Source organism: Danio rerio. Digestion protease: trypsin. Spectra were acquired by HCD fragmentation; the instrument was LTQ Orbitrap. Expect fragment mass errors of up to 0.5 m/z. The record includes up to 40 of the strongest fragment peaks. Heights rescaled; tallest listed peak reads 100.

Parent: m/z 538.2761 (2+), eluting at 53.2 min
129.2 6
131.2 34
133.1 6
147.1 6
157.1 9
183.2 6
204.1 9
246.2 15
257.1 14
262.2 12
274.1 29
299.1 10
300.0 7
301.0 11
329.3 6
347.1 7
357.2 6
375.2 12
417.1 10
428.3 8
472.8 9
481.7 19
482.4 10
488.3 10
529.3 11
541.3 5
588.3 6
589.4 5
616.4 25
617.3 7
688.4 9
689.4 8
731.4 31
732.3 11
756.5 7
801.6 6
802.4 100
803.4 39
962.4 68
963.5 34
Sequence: IC(cam)ADGALLS(fo)K
Estimated confidence: fairly confident
PTMs: carbamidomethylation on C2 and formylation on S9 | Calculated monoisotopic mass: 1074.5379 Da | Precursor error: -0.3 ppm | Share of listed intensity explained: 73% | Bond coverage: 8 of 9 | Neutral mass: 1074.538 Da | Stretches of unproven order: G5-A6
Fragment matches: 129.2 [y1-H2O+], 147.1 [y1+], 246.2 [a2+], 257.1 [b2-NH3+], 262.2 [y2+], 274.1 [b2+], 375.2 [y3+], 472.8 [y9-H2O++], 481.7 [y9++], 488.3 [y4+], 529.3 [p-H2O++], 541.3 [y5-H2O+], 588.3 [b6+], 616.4 [y6+], 617.3 [y6+ isotope], 731.4 [y7+], 732.3 [y7+ isotope], 802.4 [y8+], 803.4 [y8+ isotope], 962.4 [y9+], 963.5 [y9+ isotope]